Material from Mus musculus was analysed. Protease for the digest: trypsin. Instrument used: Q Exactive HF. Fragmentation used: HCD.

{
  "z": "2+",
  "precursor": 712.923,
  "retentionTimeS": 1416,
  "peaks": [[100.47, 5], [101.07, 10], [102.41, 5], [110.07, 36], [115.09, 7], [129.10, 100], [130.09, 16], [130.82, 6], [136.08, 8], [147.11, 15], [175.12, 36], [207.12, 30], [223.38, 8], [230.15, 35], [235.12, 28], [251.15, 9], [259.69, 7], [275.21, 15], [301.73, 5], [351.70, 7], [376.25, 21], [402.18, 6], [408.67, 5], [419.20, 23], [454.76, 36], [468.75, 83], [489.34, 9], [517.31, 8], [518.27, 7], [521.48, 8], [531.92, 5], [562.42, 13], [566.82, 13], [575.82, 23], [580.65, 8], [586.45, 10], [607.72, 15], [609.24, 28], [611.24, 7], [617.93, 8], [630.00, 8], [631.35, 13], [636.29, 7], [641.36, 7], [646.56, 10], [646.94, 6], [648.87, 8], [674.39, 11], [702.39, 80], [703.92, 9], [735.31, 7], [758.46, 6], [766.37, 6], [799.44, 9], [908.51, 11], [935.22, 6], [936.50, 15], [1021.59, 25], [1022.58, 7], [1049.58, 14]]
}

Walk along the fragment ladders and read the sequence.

Given a precursor m/z of 712.923 and a charge of 2+, the neutral mass equals 1423.831 Da.

y series | from C-terminus | start H2O + H+ (19.018):
y1 147.11: +128.09 = K
y2 275.21: +128.10 = K
y3 376.25: +101.04 = T
y4 489.34: +113.09 = L/I
Spacing between the final y ion and MH+: 935.50 = a stretch that the mass alone does not identify

b fragments, read from the N-terminus, starting with one proton (1.007):
b 419.20: +418.19 = a stretch that the mass alone does not identify
b 518.27: +99.07 = V
b 631.35: +113.08 = L/I
b 702.39: +71.04 = A
b 799.44: +97.05 = P
b 936.50: +137.06 = H
b 1049.58: +113.08 = L/I
Final b -> MH+ less water: 357.25 = a stretch that the mass alone does not identify

Sequence with mass gaps: <gap 418.19>VLAPHLTKK. Read L as L or I.

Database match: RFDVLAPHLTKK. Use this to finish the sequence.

418.19 = RFD (calculated 418.196)
Its calculated mass is 1423.830 Da, and the precursor gives 1423.831.

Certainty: almost certain
Ion assignments: 110.07 (imm(H)), 129.10 (y1-H2O), 130.09 (y1-NH3), 147.11 (y1), 207.12 (internal PH-CO), 230.15 (internal TK), 235.12 (internal PH), 251.15 (internal HL), 275.21 (y2), 351.70 (b6^2), 376.25 (y3), 402.18 (b3-NH3), 419.20 (b3), 468.75 (b8^2), 489.34 (y4), 518.27 (b4), 566.82 (b10-H2O^2), 575.82 (b10^2), 631.35 (b5), 674.39 (a6), 702.39 (b6), 703.92 (p-H2O^2), 799.44 (b7), 936.50 (b8), 1021.59 (a9), 1049.58 (b9)